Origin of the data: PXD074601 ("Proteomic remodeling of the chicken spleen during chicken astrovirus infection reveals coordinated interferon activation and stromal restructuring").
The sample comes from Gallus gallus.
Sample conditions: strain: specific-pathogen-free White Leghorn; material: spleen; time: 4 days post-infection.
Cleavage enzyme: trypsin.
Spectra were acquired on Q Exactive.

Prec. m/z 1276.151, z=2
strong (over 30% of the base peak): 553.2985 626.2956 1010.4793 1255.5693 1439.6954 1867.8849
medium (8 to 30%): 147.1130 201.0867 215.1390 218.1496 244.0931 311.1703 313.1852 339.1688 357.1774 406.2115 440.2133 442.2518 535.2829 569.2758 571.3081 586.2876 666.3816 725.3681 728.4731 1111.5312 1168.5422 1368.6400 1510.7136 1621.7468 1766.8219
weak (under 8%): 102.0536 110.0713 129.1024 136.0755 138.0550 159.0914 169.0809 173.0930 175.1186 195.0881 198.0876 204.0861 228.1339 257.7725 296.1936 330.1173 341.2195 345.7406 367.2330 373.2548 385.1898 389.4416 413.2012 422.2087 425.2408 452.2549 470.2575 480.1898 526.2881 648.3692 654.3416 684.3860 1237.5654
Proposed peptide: EGGLLTLTGAQAALSGTPGMVGYGMAK, 0.99
Modifications: none; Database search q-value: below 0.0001; Protein match: Dihydropteridine reductase (QDPR, A0A8V0Y9C4); Position in protein: 122-148; Organism: Gallus gallus; Neutral mass: 2550.287 Da; Order not shown by the fragments: E1-G3, G9-Q11, P18-M20, G24-M25
Peak labels: 102.0536 -> a(1), 129.1024 -> y(1)-H2O, 136.0755 -> Imm-Y, 147.1130 -> y(1), 215.1390 -> internal LT, 218.1496 -> y(2), 228.1339 -> internal GGL, 244.0931 -> b(3), 339.1688 -> b(4)-H2O, 341.2195 -> internal GGLL, 357.1774 -> b(4), 385.1898 -> internal PGMV, 406.2115 -> y(4), 452.2549 -> b(5)-H2O, 470.2575 -> b(5), 553.2985 -> b(6)-H2O, 569.2758 -> y(5), 571.3081 -> b(6), 626.2956 -> y(6), 666.3816 -> b(7)-H2O, 684.3860 -> b(7), 725.3681 -> y(7), 1010.4793 -> y(10), 1111.5312 -> y(11), 1168.5422 -> y(12), 1237.5654 -> y(13)-H2O, 1255.5693 -> y(13), 1368.6400 -> y(14), 1439.6954 -> y(15), 1510.7136 -> y(16), 1621.7468 -> y(17)-NH3, 1766.8219 -> y(19), 1867.8849 -> y(20)